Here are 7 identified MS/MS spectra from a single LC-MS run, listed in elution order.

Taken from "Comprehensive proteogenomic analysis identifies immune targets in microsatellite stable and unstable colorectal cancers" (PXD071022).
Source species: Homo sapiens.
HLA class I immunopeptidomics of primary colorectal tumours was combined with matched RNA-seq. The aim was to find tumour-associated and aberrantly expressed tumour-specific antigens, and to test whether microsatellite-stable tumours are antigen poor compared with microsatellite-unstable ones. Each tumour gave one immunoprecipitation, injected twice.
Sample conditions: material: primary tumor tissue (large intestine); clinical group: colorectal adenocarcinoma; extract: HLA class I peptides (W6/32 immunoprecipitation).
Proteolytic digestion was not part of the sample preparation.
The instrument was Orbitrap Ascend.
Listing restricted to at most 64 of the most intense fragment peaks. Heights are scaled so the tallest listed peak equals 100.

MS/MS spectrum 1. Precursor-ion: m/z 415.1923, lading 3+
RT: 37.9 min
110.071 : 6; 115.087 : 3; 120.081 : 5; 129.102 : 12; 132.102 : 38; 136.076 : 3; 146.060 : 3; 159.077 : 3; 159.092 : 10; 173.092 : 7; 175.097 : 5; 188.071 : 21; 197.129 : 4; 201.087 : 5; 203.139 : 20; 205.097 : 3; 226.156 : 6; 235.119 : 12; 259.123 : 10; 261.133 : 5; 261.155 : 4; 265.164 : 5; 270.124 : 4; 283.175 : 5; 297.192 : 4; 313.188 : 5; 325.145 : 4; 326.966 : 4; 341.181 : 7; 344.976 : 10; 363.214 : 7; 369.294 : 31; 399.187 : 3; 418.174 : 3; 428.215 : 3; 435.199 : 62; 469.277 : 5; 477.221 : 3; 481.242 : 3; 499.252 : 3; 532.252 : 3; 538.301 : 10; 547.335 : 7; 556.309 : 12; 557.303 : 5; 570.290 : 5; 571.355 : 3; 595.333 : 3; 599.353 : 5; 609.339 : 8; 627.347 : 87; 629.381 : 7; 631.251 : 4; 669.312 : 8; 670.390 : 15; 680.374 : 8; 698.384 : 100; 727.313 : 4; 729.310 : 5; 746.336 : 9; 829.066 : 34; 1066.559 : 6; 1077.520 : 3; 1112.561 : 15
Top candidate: RYDPHQNQW
Match probability: 0.90
Formula: C55H74N18O16
Annotation:
110.071 : 6 [imm(H)]; 115.087 : 3 [n/a]; 120.081 : 5 [n/a]; 129.102 : 12 [n/a]; 132.102 : 38 [n/a]; 136.076 : 3 [imm(Y)]; 146.060 : 3 [n/a]; 159.077 : 3 [n/a]; 159.092 : 10 [imm(W)]; 173.092 : 7 [n/a]; 175.097 : 5 [n/a]; 188.071 : 21 [n/a]; 197.129 : 4 [n/a]; 201.087 : 5 [n/a]; 203.139 : 20 [n/a]; 205.097 : 3 [y1]; 226.156 : 6 [n/a]; 235.119 : 12 [n/a]; 259.123 : 10 [n/a]; 261.133 : 5 [n/a]; 261.155 : 4 [n/a]; 265.164 : 5 [n/a]; 270.124 : 4 [n/a]; 283.175 : 5 [n/a]; 297.192 : 4 [n/a]; 313.188 : 5 [n/a]; 325.145 : 4 [n/a]; 326.966 : 4 [n/a]; 341.181 : 7 [n/a]; 344.976 : 10 [n/a]; 363.214 : 7 [n/a]; 369.294 : 31 [n/a]; 399.187 : 3 [b6 2+]; 418.174 : 3 [b3-NH3]; 428.215 : 3 [n/a]; 435.199 : 62 [b3]; 469.277 : 5 [n/a]; 477.221 : 3 [n/a]; 481.242 : 3 [n/a]; 499.252 : 3 [n/a]; 532.252 : 3 [b4]; 538.301 : 10 [n/a]; 547.335 : 7 [n/a]; 556.309 : 12 [n/a]; 557.303 : 5 [n/a]; 570.290 : 5 [n/a]; 571.355 : 3 [n/a]; 595.333 : 3 [n/a]; 599.353 : 5 [n/a]; 609.339 : 8 [n/a]; 627.347 : 87 [n/a]; 629.381 : 7 [n/a]; 631.251 : 4 [n/a]; 669.312 : 8 [b5]; 670.390 : 15 [n/a]; 680.374 : 8 [n/a]; 698.384 : 100 [n/a]; 727.313 : 4 [n/a]; 729.310 : 5 [n/a]; 746.336 : 9 [n/a]; 829.066 : 34 [n/a]; 1066.559 : 6 [n/a]; 1077.520 : 3 [n/a]; 1112.561 : 15 [n/a]

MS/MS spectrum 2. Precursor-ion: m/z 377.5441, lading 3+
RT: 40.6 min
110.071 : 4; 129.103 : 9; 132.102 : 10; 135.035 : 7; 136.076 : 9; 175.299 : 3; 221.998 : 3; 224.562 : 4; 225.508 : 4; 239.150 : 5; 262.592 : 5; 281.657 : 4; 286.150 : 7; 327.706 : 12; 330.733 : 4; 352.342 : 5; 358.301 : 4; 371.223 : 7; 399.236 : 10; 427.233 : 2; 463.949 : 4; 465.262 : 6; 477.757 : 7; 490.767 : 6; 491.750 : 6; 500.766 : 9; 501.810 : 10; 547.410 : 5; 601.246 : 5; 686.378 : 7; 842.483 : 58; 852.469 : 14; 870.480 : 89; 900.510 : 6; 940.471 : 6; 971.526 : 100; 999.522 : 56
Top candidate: RELVRSEEL
Match probability: 0.99
Formula: C47H83N15O17
Annotation:
110.071 : 4 [n/a]; 129.103 : 9 [n/a]; 132.102 : 10 [y1]; 135.035 : 7 [n/a]; 136.076 : 9 [n/a]; 175.299 : 3 [n/a]; 221.998 : 3 [n/a]; 224.562 : 4 [n/a]; 225.508 : 4 [n/a]; 239.150 : 5 [n/a]; 262.592 : 5 [n/a]; 281.657 : 4 [n/a]; 286.150 : 7 [b2]; 327.706 : 12 [b5 2+]; 330.733 : 4 [n/a]; 352.342 : 5 [n/a]; 358.301 : 4 [n/a]; 371.223 : 7 [b6 2+]; 399.236 : 10 [b3]; 427.233 : 2 [b7-NH3 2+]; 463.949 : 4 [n/a]; 465.262 : 6 [n/a]; 477.757 : 7 [n/a]; 490.767 : 6 [n/a]; 491.750 : 6 [b8-NH3 2+]; 500.766 : 9 [n/a]; 501.810 : 10 [n/a]; 547.410 : 5 [n/a]; 601.246 : 5 [n/a]; 686.378 : 7 [n/a]; 842.483 : 58 [a7]; 852.469 : 14 [b7-H2O]; 870.480 : 89 [b7]; 900.510 : 6 [n/a]; 940.471 : 6 [n/a]; 971.526 : 100 [a8]; 999.522 : 56 [b8]

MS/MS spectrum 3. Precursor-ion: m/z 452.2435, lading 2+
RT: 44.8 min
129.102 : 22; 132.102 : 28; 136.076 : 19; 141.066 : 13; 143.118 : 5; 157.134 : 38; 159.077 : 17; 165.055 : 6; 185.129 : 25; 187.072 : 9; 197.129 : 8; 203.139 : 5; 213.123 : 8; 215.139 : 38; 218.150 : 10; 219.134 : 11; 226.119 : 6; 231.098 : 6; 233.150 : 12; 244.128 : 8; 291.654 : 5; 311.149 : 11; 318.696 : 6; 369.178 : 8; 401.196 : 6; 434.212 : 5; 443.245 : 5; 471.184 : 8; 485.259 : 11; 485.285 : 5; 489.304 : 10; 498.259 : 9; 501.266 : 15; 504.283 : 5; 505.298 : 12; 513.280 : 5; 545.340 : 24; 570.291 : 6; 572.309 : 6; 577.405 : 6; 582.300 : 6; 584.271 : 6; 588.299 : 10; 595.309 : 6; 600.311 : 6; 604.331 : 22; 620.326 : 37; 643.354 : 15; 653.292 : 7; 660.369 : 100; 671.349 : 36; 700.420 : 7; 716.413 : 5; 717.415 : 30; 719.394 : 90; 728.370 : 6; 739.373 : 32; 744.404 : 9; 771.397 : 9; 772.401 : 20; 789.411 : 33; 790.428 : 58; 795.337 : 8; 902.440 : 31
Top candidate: KDVTGAEAL
Match probability: 0.85
Other contenders: GELGSKEAL (0.10)
Different peptides fit this precursor.
Formula: C38H66N10O15
Annotation for the first candidate:
129.102 : 22 [n/a]; 132.102 : 28 [y1]; 136.076 : 19 [n/a]; 141.066 : 13 [n/a]; 143.118 : 5 [n/a]; 157.134 : 38 [n/a]; 159.077 : 17 [n/a]; 165.055 : 6 [n/a]; 185.129 : 25 [n/a]; 187.072 : 9 [n/a]; 197.129 : 8 [n/a]; 203.139 : 5 [y2]; 213.123 : 8 [n/a]; 215.139 : 38 [n/a]; 218.150 : 10 [n/a]; 219.134 : 11 [n/a]; 226.119 : 6 [b2-H2O]; 231.098 : 6 [n/a]; 233.150 : 12 [n/a]; 244.128 : 8 [b2]; 291.654 : 5 [n/a]; 311.149 : 11 [n/a]; 318.696 : 6 [n/a]; 369.178 : 8 [n/a]; 401.196 : 6 [n/a]; 434.212 : 5 [n/a]; 443.245 : 5 [p-H2O 2+]; 471.184 : 8 [n/a]; 485.259 : 11 [n/a]; 485.285 : 5 [n/a]; 489.304 : 10 [n/a]; 498.259 : 9 [n/a]; 501.266 : 15 [b5]; 504.283 : 5 [n/a]; 505.298 : 12 [n/a]; 513.280 : 5 [n/a]; 545.340 : 24 [n/a]; 570.291 : 6 [n/a]; 572.309 : 6 [b6]; 577.405 : 6 [n/a]; 582.300 : 6 [n/a]; 584.271 : 6 [n/a]; 588.299 : 10 [n/a]; 595.309 : 6 [n/a]; 600.311 : 6 [n/a]; 604.331 : 22 [n/a]; 620.326 : 37 [n/a]; 643.354 : 15 [n/a]; 653.292 : 7 [n/a]; 660.369 : 100 [y7]; 671.349 : 36 [n/a]; 700.420 : 7 [n/a]; 716.413 : 5 [n/a]; 717.415 : 30 [n/a]; 719.394 : 90 [n/a]; 728.370 : 6 [n/a]; 739.373 : 32 [n/a]; 744.404 : 9 [n/a]; 771.397 : 9 [n/a]; 772.401 : 20 [n/a]; 789.411 : 33 [n/a]; 790.428 : 58 [n/a]; 795.337 : 8 [n/a]; 902.440 : 31 [n/a]
Probable co-eluting peptide: LAVDKSASL (2+), giving 185.13 (b2), 219.13 (y2), 505.30 (y5), 620.33 (y6), 719.39 (y7), 790.43 (y8)

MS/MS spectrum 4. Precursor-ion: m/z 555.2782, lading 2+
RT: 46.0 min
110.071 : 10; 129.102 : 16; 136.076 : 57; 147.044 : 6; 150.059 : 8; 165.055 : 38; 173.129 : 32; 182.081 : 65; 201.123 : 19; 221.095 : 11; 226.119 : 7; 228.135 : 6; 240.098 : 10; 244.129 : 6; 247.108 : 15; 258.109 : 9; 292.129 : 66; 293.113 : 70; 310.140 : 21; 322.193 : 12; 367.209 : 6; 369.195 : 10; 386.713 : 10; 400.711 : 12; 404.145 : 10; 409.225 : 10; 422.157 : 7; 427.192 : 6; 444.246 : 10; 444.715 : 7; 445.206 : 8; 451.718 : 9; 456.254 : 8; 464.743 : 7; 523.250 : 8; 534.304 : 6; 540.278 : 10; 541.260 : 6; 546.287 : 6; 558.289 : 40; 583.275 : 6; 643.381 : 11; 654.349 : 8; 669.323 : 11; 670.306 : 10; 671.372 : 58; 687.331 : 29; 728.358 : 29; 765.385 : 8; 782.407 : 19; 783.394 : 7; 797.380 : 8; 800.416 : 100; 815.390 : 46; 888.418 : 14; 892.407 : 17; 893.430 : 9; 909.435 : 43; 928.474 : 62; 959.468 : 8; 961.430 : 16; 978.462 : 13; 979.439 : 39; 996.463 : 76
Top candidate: LSDKNIEQY
Match probability: 0.99
Formula: C48H76N12O18
Annotation:
110.071 : 10 [n/a]; 129.102 : 16 [n/a]; 136.076 : 57 [imm(Y)]; 147.044 : 6 [n/a]; 150.059 : 8 [n/a]; 165.055 : 38 [n/a]; 173.129 : 32 [a2]; 182.081 : 65 [y1]; 201.123 : 19 [b2]; 221.095 : 11 [n/a]; 226.119 : 7 [n/a]; 228.135 : 6 [int NI]; 240.098 : 10 [int EQ-H2O]; 244.129 : 6 [int DK]; 247.108 : 15 [n/a]; 258.109 : 9 [int EQ]; 292.129 : 66 [y2-H2O]; 293.113 : 70 [y2-NH3]; 310.140 : 21 [y2]; 322.193 : 12 [n/a]; 367.209 : 6 [n/a]; 369.195 : 10 [n/a]; 386.713 : 10 [n/a]; 400.711 : 12 [b7 2+]; 404.145 : 10 [n/a]; 409.225 : 10 [n/a]; 422.157 : 7 [y3-NH3]; 427.192 : 6 [n/a]; 444.246 : 10 [b4]; 444.715 : 7 [n/a]; 445.206 : 8 [int SDKN]; 451.718 : 9 [n/a]; 456.254 : 8 [n/a]; 464.743 : 7 [b8 2+]; 523.250 : 8 [n/a]; 534.304 : 6 [n/a]; 540.278 : 10 [b5-H2O]; 541.260 : 6 [b5-NH3]; 546.287 : 6 [n/a]; 558.289 : 40 [b5]; 583.275 : 6 [n/a]; 643.381 : 11 [a6]; 654.349 : 8 [b6-NH3]; 669.323 : 11 [n/a]; 670.306 : 10 [n/a]; 671.372 : 58 [b6]; 687.331 : 29 [n/a]; 728.358 : 29 [n/a]; 765.385 : 8 [n/a]; 782.407 : 19 [b7-H2O]; 783.394 : 7 [b7-NH3]; 797.380 : 8 [n/a]; 800.416 : 100 [b7]; 815.390 : 46 [n/a]; 888.418 : 14 [n/a]; 892.407 : 17 [y7-NH3]; 893.430 : 9 [n/a]; 909.435 : 43 [y7]; 928.474 : 62 [b8]; 959.468 : 8 [n/a]; 961.430 : 16 [n/a]; 978.462 : 13 [y8-H2O]; 979.439 : 39 [y8-NH3]; 996.463 : 76 [y8]

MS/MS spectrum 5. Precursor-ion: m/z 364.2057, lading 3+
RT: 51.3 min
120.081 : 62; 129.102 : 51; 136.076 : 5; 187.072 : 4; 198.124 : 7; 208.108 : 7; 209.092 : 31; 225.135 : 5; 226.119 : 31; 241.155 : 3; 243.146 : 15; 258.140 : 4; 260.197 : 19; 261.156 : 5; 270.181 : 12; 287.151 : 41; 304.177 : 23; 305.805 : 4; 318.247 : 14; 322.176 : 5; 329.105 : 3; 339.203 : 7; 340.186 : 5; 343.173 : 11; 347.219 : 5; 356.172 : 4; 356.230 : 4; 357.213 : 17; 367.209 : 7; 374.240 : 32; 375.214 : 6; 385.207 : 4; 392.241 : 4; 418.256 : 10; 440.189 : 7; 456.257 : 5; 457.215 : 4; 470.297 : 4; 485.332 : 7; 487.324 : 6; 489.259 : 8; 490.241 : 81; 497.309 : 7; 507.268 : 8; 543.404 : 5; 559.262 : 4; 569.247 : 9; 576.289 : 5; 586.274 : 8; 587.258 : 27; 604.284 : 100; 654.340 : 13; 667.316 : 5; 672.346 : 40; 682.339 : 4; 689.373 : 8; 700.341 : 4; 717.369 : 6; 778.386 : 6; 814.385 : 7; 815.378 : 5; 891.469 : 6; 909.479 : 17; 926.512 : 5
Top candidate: FRADNLNKL
Match probability: 0.99
Formula: C48H79N15O14
Annotation:
120.081 : 62 [imm(F)]; 129.102 : 51 [n/a]; 136.076 : 5 [n/a]; 187.072 : 4 [int AD]; 198.124 : 7 [n/a]; 208.108 : 7 [n/a]; 209.092 : 31 [n/a]; 225.135 : 5 [n/a]; 226.119 : 31 [n/a]; 241.155 : 3 [n/a]; 243.146 : 15 [int NK]; 258.140 : 4 [n/a]; 260.197 : 19 [y2]; 261.156 : 5 [n/a]; 270.181 : 12 [n/a]; 287.151 : 41 [b2-NH3]; 304.177 : 23 [b2]; 305.805 : 4 [n/a]; 318.247 : 14 [n/a]; 322.176 : 5 [n/a]; 329.105 : 3 [n/a]; 339.203 : 7 [n/a]; 340.186 : 5 [n/a]; 343.173 : 11 [int RAD]; 347.219 : 5 [a3]; 356.172 : 4 [n/a]; 356.230 : 4 [y3-H2O]; 357.213 : 17 [y3-NH3]; 367.209 : 7 [n/a]; 374.240 : 32 [y3]; 375.214 : 6 [b3]; 385.207 : 4 [n/a]; 392.241 : 4 [n/a]; 418.256 : 10 [n/a]; 440.189 : 7 [n/a]; 456.257 : 5 [n/a]; 457.215 : 4 [int RADN]; 470.297 : 4 [y4-NH3]; 485.332 : 7 [n/a]; 487.324 : 6 [y4]; 489.259 : 8 [n/a]; 490.241 : 81 [b4]; 497.309 : 7 [n/a]; 507.268 : 8 [n/a]; 543.404 : 5 [n/a]; 559.262 : 4 [n/a]; 569.247 : 9 [n/a]; 576.289 : 5 [a5]; 586.274 : 8 [b5-H2O]; 587.258 : 27 [b5-NH3]; 604.284 : 100 [b5]; 654.340 : 13 [n/a]; 667.316 : 5 [n/a]; 672.346 : 40 [n/a]; 682.339 : 4 [n/a]; 689.373 : 8 [a6]; 700.341 : 4 [b6-NH3]; 717.369 : 6 [b6]; 778.386 : 6 [n/a]; 814.385 : 7 [b7-NH3]; 815.378 : 5 [n/a]; 891.469 : 6 [n/a]; 909.479 : 17 [n/a]; 926.512 : 5 [y8-NH3]

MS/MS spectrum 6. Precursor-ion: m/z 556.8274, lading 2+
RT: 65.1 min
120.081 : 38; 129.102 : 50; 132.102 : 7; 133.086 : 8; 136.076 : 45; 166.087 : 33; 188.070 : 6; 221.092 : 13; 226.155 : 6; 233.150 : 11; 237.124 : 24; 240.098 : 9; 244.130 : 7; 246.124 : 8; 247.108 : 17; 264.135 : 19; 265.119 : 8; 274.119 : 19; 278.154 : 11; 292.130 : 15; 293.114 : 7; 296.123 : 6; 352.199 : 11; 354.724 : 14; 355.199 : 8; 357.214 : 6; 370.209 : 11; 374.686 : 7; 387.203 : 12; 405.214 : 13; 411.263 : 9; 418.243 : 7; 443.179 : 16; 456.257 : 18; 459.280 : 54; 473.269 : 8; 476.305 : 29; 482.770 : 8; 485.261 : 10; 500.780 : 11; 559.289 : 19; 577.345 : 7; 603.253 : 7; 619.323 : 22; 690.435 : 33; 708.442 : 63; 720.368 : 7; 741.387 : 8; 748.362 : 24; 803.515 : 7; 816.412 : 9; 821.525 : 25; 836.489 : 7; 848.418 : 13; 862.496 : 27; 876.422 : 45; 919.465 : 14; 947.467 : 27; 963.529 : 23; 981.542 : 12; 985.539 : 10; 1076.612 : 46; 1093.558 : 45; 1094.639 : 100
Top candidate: QYLPKLHTL
Match probability: 0.99
Formula: C53H85N13O13
Annotation:
120.081 : 38 [n/a]; 129.102 : 50 [n/a]; 132.102 : 7 [y1]; 133.086 : 8 [n/a]; 136.076 : 45 [imm(Y)]; 166.087 : 33 [n/a]; 188.070 : 6 [n/a]; 221.092 : 13 [n/a]; 226.155 : 6 [n/a]; 233.150 : 11 [y2]; 237.124 : 24 [n/a]; 240.098 : 9 [n/a]; 244.130 : 7 [n/a]; 246.124 : 8 [n/a]; 247.108 : 17 [n/a]; 264.135 : 19 [a2]; 265.119 : 8 [n/a]; 274.119 : 19 [b2-H2O]; 278.154 : 11 [n/a]; 292.130 : 15 [b2]; 293.114 : 7 [n/a]; 296.123 : 6 [n/a]; 352.199 : 11 [y3-H2O]; 354.724 : 14 [y6 2+]; 355.199 : 8 [n/a]; 357.214 : 6 [n/a]; 370.209 : 11 [y3]; 374.686 : 7 [n/a]; 387.203 : 12 [b3-H2O]; 405.214 : 13 [b3]; 411.263 : 9 [y7 2+]; 418.243 : 7 [n/a]; 443.179 : 16 [n/a]; 456.257 : 18 [n/a]; 459.280 : 54 [n/a]; 473.269 : 8 [n/a]; 476.305 : 29 [n/a]; 482.770 : 8 [b8-NH3 2+]; 485.261 : 10 [n/a]; 500.780 : 11 [n/a]; 559.289 : 19 [n/a]; 577.345 : 7 [int PKLHT]; 603.253 : 7 [n/a]; 619.323 : 22 [n/a]; 690.435 : 33 [y6-H2O]; 708.442 : 63 [y6]; 720.368 : 7 [n/a]; 741.387 : 8 [n/a]; 748.362 : 24 [n/a]; 803.515 : 7 [y7-H2O]; 816.412 : 9 [n/a]; 821.525 : 25 [y7]; 836.489 : 7 [n/a]; 848.418 : 13 [n/a]; 862.496 : 27 [b7-H2O]; 876.422 : 45 [n/a]; 919.465 : 14 [n/a]; 947.467 : 27 [n/a]; 963.529 : 23 [n/a]; 981.542 : 12 [n/a]; 985.539 : 10 [n/a]; 1076.612 : 46 [n/a]; 1093.558 : 45 [n/a]; 1094.639 : 100 [n/a]

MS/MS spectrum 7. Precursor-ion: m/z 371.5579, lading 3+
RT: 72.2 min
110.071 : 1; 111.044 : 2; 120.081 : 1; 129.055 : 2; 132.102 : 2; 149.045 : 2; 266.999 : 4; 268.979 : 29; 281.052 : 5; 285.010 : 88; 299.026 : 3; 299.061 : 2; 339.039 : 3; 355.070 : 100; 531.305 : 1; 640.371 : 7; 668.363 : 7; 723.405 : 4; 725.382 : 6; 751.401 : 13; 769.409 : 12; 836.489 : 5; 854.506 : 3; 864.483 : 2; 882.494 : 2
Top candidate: FRNLHTIVL
Match probability: 0.90
Formula: C52H85N15O12
Annotation:
110.071 : 1 [imm(H)]; 111.044 : 2 [n/a]; 120.081 : 1 [imm(F)]; 129.055 : 2 [n/a]; 132.102 : 2 [y1]; 149.045 : 2 [n/a]; 266.999 : 4 [n/a]; 268.979 : 29 [n/a]; 281.052 : 5 [n/a]; 285.010 : 88 [n/a]; 299.026 : 3 [n/a]; 299.061 : 2 [n/a]; 339.039 : 3 [n/a]; 355.070 : 100 [n/a]; 531.305 : 1 [b4]; 640.371 : 7 [a5]; 668.363 : 7 [b5]; 723.405 : 4 [n/a]; 725.382 : 6 [n/a]; 751.401 : 13 [b6-H2O]; 769.409 : 12 [b6]; 836.489 : 5 [n/a]; 854.506 : 3 [a7]; 864.483 : 2 [b7-H2O]; 882.494 : 2 [b7]